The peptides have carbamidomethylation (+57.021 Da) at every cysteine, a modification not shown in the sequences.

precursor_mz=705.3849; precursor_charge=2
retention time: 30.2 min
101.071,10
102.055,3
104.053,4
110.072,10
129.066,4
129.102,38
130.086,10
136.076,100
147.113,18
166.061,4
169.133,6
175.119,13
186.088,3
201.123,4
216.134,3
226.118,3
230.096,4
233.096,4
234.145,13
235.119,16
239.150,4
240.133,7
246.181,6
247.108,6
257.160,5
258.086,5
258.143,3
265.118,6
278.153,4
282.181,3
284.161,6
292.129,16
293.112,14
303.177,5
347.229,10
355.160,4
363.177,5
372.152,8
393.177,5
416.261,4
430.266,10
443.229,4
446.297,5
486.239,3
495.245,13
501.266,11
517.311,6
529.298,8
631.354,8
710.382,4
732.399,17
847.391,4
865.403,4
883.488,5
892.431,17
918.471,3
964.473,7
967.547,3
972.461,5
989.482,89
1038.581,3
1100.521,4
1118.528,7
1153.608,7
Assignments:
imm Q	101.071
y1-H2O+	129.102
y1-NH3+	130.086
imm Y	136.076
y1+	147.113
b2-H2O+	239.150
b2-NH3+	240.133
y2+	246.181
b2+	257.160
y3+	347.229
b3-NH3+	355.160
internal QDAG	372.152
internal AGTY	393.177
b4+	443.229
y4+	446.297
b8-H2O+	847.391
b8+	865.403
b9+	964.473
y9+	967.547
y10+	1038.581
y11+	1153.608
Best hit: KQDAGTYTVVTVK
Confidence: 99%
Modified residues: none; Precursor mass error: -0.7 ppm; Matched intensity: 41%; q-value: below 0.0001; Protein match: Ig-like domain-containing protein (JEQ12_005378, A0A836A402); Position in protein: 107-119; Taxon: Ovis aries; Precursor neutral mass: 1408.755 Da; Residues whose order the peaks leave open: K1-Q2, G5-T8
Apparently also in the isolation window: GAYEPCTNTLQR [z=2] - b2+ 129.066, y1+ 175.119, b3+ 292.129, y2+ 303.177, y3+ 416.261, y4+ 517.311, y5+ 631.354, y6+ 732.399, y7+ 892.431, y8+ 989.482, y9+ 1118.528

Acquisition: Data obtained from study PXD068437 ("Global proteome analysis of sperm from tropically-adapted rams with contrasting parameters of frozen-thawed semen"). The sample originates from Ovis aries. Experimental condition: strain: hair sheep. Peptides were generated by digestion with trypsin. Spectra were acquired on Q Exactive Plus.